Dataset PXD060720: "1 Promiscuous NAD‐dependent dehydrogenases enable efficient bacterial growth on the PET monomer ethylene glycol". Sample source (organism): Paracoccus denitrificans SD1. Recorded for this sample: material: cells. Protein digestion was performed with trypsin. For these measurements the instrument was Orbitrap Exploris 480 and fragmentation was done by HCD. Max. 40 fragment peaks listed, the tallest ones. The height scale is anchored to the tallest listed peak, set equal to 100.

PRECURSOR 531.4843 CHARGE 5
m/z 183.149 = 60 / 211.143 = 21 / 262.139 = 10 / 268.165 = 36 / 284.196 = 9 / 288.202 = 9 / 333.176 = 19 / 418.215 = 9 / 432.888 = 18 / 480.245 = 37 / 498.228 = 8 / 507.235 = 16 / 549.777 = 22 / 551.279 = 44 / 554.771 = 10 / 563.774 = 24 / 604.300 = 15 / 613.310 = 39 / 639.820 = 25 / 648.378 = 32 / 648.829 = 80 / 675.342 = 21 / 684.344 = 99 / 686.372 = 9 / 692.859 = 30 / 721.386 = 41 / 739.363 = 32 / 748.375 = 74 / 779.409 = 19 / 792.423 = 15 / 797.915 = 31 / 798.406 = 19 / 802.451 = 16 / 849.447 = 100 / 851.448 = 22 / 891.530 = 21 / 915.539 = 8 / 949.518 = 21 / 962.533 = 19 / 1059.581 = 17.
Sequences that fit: {"EKHFYGGHGIVAAQVPLGAGLAFADK": 0.99}
PTMs: none
Elemental formula: C123H185N33O33
Explained intensity: 79%
Backbone bonds with an ion: 15 of 25
Observed mass: 2652.385 Da
Residues whose order the peaks leave open: E1-G9, G20-L21, D25-K26
Marked peaks: 183.149 -> int PL-CO; 211.143 -> int PL; 262.139 -> y2; 268.165 -> int PLG; 284.196 -> int IVA; 333.176 -> y3; 432.888 -> b12^3; 480.245 -> y4; 498.228 -> b9-H2O^2; 507.235 -> b9^2; 551.279 -> y5; 554.771 -> b10-H2O^2; 563.774 -> b10^2; 604.300 -> b11-H2O^2; 613.310 -> b11^2; 639.820 -> b12-H2O^2; 648.829 -> b12^2; 675.342 -> b13-H2O^2; 684.344 -> b13^2; 721.386 -> y7; 739.363 -> b14-H2O^2; 748.375 -> b14^2; 792.423 -> y8; 797.915 -> b15^2; 849.447 -> y9; 962.533 -> y10; 1059.581 -> y11